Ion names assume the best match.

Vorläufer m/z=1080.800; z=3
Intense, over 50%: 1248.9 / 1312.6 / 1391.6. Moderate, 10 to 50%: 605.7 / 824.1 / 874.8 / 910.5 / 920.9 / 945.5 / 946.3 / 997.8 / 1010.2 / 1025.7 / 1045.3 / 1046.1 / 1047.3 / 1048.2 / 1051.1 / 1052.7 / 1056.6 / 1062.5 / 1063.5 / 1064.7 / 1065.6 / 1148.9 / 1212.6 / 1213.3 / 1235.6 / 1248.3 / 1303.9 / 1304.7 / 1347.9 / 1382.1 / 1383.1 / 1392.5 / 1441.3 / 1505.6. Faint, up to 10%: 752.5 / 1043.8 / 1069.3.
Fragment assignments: 824.1 -> y15(2+) | 874.8 -> y16(2+) | 946.3 -> y18(2+) | 1148.9 -> y21(2+) | 1213.3 -> y22(2+) | 1248.9 -> y23(2+) | 1312.6 -> y24(2+) | 1347.9 -> y25(2+) | 1391.6 -> y26(2+) | 1441.3 -> y27(2+) | 1505.6 -> y28(2+) | 1047.3 -> y29(3+) | 945.5 -> b9 | 910.5 -> y17(2+) or b17(2+)
Candidate: TEEVSAQAEEFEAATPETMHETDN(deam)VSSGDK (0.65); or TEEVSAQ(deam)AEEFEAATPETMHETDNVSSGDK (0.10); or something unlisted (0.25)

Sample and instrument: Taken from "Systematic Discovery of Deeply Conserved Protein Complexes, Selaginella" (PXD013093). Sampled organism(s): Selaginella moellendorffii. Sample conditions: run type: fraction series; material: green tissue; extract: native protein extract, size exclusion chromatography; fraction: SEC fraction 04. Protein cleavage by trypsin. What were the spectra measured on? Orbitrap Fusion Lumos. Fragment masses are of low resolution, good to about 0.5 m/z.